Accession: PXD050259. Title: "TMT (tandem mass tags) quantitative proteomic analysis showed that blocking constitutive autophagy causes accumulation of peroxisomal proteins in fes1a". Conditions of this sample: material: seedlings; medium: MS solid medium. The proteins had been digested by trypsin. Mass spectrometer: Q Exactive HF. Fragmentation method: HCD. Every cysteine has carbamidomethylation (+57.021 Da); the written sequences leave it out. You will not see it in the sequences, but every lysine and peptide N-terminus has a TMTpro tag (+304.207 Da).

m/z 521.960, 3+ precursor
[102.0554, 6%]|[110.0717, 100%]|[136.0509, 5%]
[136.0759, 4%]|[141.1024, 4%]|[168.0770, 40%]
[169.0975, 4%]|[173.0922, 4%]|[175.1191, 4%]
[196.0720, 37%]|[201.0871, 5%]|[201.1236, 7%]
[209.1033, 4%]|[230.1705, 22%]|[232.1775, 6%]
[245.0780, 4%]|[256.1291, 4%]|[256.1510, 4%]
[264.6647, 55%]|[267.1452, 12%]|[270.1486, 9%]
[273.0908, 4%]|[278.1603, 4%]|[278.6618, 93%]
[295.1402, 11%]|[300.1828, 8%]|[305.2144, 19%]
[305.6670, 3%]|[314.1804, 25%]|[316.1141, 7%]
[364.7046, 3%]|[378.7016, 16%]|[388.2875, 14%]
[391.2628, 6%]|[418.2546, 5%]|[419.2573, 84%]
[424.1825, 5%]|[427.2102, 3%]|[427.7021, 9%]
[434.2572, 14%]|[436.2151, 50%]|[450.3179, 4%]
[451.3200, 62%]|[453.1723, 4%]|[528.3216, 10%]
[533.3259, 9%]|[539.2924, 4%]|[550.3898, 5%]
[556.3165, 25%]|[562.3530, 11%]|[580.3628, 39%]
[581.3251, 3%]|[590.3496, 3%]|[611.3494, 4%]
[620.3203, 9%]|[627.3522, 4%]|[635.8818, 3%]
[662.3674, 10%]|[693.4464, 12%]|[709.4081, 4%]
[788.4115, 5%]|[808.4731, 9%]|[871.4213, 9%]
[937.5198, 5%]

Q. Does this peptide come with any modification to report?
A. No, nothing to report.

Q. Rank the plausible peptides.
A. NHAEDIEK, 0.99

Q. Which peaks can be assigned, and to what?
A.
y1	451.3200
y2	580.3628
y3	693.4464
y4	808.4731
y5	937.5198
b1	419.2573
b2	556.3165
b2(2+)	278.6618
b3	627.3522
b3(2+)	314.1804
b4(2+)	378.7016
b5	871.4213
b5(2+)	436.2151
y2-H2O	562.3530
b2-NH3	539.2924
b2-NH3(2+)	270.1486
b3-NH3(2+)	305.6670
b5-H2O(2+)	427.2102
b5-NH3(2+)	427.7021
a1	391.2628
a2	528.3216
int. AE-CO	173.0922
int. AE	201.0871
int. HA	209.1033
int. ED	245.0780
int. AED	316.1141
int. HAED	453.1723
imm. E	102.0554
imm. H	110.0717
tag ion	305.2144

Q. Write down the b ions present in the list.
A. b1, b2, b3, b4 and b5.

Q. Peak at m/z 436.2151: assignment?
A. m/z 436.2151, ion b5(2+), the first 5 residues (NHAED), charge 2+.